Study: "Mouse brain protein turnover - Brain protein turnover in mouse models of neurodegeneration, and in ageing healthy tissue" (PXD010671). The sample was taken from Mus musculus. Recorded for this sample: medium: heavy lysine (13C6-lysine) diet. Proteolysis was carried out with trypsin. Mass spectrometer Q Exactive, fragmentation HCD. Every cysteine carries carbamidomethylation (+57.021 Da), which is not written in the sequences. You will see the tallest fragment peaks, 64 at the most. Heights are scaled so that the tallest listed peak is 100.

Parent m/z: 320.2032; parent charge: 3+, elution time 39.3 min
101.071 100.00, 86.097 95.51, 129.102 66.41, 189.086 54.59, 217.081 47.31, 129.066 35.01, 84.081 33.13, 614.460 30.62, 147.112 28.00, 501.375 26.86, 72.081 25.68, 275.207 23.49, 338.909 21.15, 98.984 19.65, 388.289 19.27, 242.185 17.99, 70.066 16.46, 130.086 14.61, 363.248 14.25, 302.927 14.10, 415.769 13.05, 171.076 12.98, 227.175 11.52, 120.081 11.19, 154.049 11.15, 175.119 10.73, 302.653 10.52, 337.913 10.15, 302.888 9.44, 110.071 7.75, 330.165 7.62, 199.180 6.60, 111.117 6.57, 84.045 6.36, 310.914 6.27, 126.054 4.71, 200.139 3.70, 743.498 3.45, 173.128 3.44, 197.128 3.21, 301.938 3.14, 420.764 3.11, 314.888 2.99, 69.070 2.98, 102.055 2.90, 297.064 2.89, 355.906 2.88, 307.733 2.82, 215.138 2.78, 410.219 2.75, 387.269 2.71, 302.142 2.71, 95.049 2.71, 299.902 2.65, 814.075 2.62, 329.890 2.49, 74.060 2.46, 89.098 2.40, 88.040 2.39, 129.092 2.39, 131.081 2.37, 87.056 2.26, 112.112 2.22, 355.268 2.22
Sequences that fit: {"GASEIILKK": 0.50, "GASEILLKK": 0.50}
These differ only by I and L, which have the same mass.
Interpreted peaks under the best match:
- y1^2+, 74.060
- Imm-E-H2O, 84.045
- Imm-K-NH3, 84.081
- Imm-L/I, 86.097
- a2, 101.071
- Imm-E, 102.055
- b2, 129.066
- y1-H2O, 129.102
- y1-NH3, 130.086
- y1, 147.112
- internal SE-CO, 189.086
- internal II-CO, 199.180
- internal SE, 217.081
- internal II, 227.175
- internal LK, 242.185
- y2, 275.207
- y5^2+, 307.733
- internal SEI, 330.165
- internal ILK, 355.268
- y6-H2O^2+, 363.248
- y3, 388.289
- y7^2+, 415.769
- y4, 501.375
- y5, 614.460
- y6, 743.498